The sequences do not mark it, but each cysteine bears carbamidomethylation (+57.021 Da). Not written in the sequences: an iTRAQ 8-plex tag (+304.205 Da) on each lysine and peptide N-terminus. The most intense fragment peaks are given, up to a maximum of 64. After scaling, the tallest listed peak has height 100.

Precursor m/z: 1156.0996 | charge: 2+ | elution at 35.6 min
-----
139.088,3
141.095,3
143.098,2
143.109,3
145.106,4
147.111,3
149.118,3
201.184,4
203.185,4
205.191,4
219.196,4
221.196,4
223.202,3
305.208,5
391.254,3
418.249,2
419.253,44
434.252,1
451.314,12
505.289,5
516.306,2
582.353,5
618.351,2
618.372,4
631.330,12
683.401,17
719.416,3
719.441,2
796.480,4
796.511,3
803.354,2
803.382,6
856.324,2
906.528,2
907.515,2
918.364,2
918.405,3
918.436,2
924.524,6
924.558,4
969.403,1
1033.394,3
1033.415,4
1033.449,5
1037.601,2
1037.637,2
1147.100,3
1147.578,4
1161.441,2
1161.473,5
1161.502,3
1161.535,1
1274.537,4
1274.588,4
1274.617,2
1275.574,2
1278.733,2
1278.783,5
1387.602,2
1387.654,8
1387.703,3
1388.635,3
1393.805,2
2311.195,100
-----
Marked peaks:
y1 +K	451.31
y2 +M	582.35
y3 +T	683.40
y4 +I	796.48
y5 +Q	924.56
y6 +I	1037.64
y8 +QL	1278.78
y9 +D	1393.81
b1 +N	419.25
b2 +P	516.31
b3 +D	631.33
b5 +GD	803.38
b6 +D	918.41
b7 +D	1033.45
b8 +Q	1161.50
b9 +L	1274.59
b10 +I	1387.65
y5-H2O	906.53
y5-NH3	907.52
a1	391.25
precursor-H2O++	1147.10
precursor-NH3++	1147.58
precursor	2311.20
intact tag	305.21
Matches:
#1 NPDGDDDQLIQITMK (confidence 0.99)
Molecular formula: C84[13C]14H163N25[15N]2O34S; Precursor error: -6.1 ppm; Explained intensity: 70%; Bonds covered: 13 of 14; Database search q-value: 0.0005; From protein: Microsomal triglyceride transfer protein large subunit (MTTP, A0ABI7ZNJ9); Organism: Felis catus; Residues whose order the peaks leave open: G4-D5

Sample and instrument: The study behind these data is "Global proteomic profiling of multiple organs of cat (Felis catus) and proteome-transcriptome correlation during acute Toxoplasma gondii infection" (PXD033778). The sample is from Felis catus. Sample conditions: time: 7 days post-infection. The proteins were cleaved with trypsin. Instrument = TripleTOF 5600.